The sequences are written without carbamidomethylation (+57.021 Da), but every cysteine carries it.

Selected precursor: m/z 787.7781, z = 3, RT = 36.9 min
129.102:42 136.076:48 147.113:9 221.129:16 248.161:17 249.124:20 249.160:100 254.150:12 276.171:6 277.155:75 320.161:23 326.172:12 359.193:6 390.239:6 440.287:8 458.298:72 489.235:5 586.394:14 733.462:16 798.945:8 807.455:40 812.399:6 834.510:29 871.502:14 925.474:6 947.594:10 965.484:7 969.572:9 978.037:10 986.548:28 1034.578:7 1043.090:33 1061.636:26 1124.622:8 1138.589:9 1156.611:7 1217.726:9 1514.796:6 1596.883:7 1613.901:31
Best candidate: IYISE(+14.02)KPGNQGVNLTFKPITK - highly likely
PTMs: methylation on E5; Elemental formula: C109H177N27O31; Error: +0.9 ppm; Share of listed intensity explained: 88%; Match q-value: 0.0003; Measured neutral mass: 2360.312 Da
Peak assignments: y1 at 147.11, y2 at 248.16, y4 at 458.30, y5 at 586.39, y6 at 733.46, y7 at 834.51, y8 at 947.59, y9 at 1061.64, y11 at 1217.73, y15 at 1613.90, y15++ at 807.46, y16++ at 871.50, y18++ at 986.55, y19++ at 1043.09, y20++ at 1124.62, b2 at 277.16, b3 at 390.24, y1-H2O at 129.10, y4-H2O at 440.29, y15-NH3 at 1596.88, y15-NH3++ at 798.95, y18-NH3++ at 978.04, y19-NH3++ at 1034.58, a2 at 249.16, int. TF-CO at 221.13, int. TF at 249.12, int. FK at 276.17, int. SE(+14.02)K at 359.19, imm. Y at 136.08

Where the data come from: The analysed material came from Prevotella intermedia ATCC 25611 = DSM 20706. Sample conditions: strain: ATCC 25611. The sample was digested using trypsin. The experiment used Orbitrap Fusion Lumos as its mass spectrometer.